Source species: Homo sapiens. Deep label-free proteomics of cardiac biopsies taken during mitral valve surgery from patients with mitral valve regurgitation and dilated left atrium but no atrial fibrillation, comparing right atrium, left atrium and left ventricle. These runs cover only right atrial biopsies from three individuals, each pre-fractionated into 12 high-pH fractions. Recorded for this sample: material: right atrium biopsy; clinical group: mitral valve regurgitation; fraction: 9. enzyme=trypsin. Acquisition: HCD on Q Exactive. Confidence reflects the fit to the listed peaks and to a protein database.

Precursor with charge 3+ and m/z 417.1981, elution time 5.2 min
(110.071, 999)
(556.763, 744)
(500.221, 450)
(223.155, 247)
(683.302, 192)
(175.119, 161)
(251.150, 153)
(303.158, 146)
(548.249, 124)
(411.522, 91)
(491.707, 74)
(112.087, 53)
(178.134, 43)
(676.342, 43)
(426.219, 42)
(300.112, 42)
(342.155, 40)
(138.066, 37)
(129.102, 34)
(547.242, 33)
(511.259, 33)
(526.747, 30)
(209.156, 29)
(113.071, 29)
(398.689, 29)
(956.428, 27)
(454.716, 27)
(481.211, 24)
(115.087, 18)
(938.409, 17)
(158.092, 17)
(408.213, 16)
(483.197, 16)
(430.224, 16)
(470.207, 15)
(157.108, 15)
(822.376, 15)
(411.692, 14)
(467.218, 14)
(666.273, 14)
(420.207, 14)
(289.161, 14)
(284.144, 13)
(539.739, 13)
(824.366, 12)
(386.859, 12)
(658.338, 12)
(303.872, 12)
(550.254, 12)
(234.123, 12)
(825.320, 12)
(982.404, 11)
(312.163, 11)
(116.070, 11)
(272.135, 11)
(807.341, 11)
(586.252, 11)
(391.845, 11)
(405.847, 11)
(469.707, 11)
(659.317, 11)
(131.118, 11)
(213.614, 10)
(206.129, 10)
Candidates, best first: {"HLC(+57.02)RPC(+57.02)HNR": "99%"}
Modified residues: carbamidomethylation on C3 and carbamidomethylation on C6
Calculated monoisotopic mass: 1248.5717 Da
Bonds covered: 8 of 8
Residues whose order the peaks leave open: none
Fragment annotation: [(110.071, "immonium H"), (112.087, "immonium R-NH3"), (157.108, "y1-H2O"), (158.092, "y1-NH3"), (175.119, "y1"), (213.614, "y3^2+"), (223.155, "a2"), (251.150, "b2"), (272.135, "y2-NH3"), (284.144, "b4^2+"), (289.161, "y2"), (342.155, "y5^2+"), (411.522, "parent-NH3^3+"), (411.692, "y6-NH3^2+"), (420.207, "y6^2+"), (426.219, "y3"), (430.224, "internal LC(+57.02)R"), (481.211, "b7^2+"), (491.707, "y7-NH3^2+"), (500.221, "y7^2+"), (548.249, "y8-NH3^2+"), (550.254, "b4-NH3"), (556.763, "y8^2+"), (586.252, "y4"), (666.273, "y5-NH3"), (683.302, "y5"), (807.341, "b6-NH3"), (822.376, "y6-NH3"), (824.366, "b6"), (982.404, "y7-NH3")]